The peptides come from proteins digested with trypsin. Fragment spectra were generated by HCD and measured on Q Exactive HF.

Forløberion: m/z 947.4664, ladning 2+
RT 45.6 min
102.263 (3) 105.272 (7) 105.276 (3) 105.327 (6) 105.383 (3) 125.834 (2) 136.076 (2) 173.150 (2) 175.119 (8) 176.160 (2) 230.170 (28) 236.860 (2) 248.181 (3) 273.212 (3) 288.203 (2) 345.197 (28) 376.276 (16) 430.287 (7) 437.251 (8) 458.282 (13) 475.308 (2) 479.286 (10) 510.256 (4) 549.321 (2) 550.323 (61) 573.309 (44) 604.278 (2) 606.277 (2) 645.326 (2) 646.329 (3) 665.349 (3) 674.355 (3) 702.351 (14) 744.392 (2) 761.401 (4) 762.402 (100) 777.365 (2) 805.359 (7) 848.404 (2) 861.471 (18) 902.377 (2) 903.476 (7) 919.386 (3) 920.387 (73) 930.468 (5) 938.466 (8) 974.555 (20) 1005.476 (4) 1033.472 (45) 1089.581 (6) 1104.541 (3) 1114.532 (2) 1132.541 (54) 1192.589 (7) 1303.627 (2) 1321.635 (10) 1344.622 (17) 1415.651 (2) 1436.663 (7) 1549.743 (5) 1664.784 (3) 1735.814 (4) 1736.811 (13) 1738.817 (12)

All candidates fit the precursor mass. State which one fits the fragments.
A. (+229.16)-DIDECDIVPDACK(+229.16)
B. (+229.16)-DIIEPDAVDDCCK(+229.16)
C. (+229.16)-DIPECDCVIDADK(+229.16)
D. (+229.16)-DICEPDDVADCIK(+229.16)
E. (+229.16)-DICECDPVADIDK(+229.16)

Best fit: A

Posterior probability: 0.90
Ions assigned:
376.276	y1 +K(+229.16)
479.286	y2 +C
550.323	y3 +A
665.349	y4 +D
762.402	y5 +P
861.471	y6 +V
974.555	y7 +I
1089.581	y8 +D
1192.589	y9 +C
1321.635	y10 +E
1436.663	y11 +D
1549.743	y12 +I
345.197	b1 +(+229.16)-D
458.282	b2 +I
573.309	b3 +D
702.351	b4 +E
805.359	b5 +C
920.387	b6 +D
1033.472	b7 +I
1132.541	b8 +V
1344.622	b10 +PD
1415.651	b11 +A
744.392	y5-H2O
1303.627	y10-H2O
902.377	b6-H2O
1114.532	b8-H2O
430.287	a2
674.355	a4
777.365	a5
1005.476	a7
1104.541	a8
938.466	precursor-H2O^2+
230.170	whole tag